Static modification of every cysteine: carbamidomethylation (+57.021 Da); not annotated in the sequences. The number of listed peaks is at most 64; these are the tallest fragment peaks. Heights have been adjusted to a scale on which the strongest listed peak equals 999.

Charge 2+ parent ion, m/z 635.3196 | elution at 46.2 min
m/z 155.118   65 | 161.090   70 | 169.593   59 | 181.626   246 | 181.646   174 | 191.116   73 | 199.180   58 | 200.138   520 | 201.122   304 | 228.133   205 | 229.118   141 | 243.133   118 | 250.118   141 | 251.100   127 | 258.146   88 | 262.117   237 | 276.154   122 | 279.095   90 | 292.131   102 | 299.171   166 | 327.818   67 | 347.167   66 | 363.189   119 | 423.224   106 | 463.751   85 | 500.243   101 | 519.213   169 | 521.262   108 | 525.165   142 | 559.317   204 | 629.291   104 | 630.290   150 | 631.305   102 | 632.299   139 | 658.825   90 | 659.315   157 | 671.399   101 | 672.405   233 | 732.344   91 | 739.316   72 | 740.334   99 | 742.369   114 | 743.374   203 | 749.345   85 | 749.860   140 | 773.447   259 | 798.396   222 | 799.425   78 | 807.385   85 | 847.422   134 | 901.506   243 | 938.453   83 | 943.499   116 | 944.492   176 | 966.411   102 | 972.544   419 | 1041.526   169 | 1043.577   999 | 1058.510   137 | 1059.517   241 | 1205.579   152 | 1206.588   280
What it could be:
#1 DLDKFDIFEK | strong, 90%
Molecular formula: C59H88N12O19; Precursor error: -3.3 ppm; Explained intensity: 15%; Backbone bonds with an ion: 5 of 9; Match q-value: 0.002; From protein: Uncharacterized protein ANR2 (ANR2, P36090); Residues: 175-184; Species: Saccharomyces cerevisiae; Observed mass: 1268.625 Da
Labelled peaks:
y(2): 276.154
y(3): 423.224
y(6): 798.396
y(7)++: 463.751
y(8): 1041.526
y(8)++: 521.262
b(2): 229.118
b(7): 847.422
y(2)-H2O: 258.146
a(2): 201.122

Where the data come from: The biological source of the sample is Saccharomyces cerevisiae. Sample details: strain: BY4741; material: isolated vacuoles; genotype: vps35 deletion; time: stationary phase. The digest was prepared with trypsin. Measured on Orbitrap Eclipse (HCD).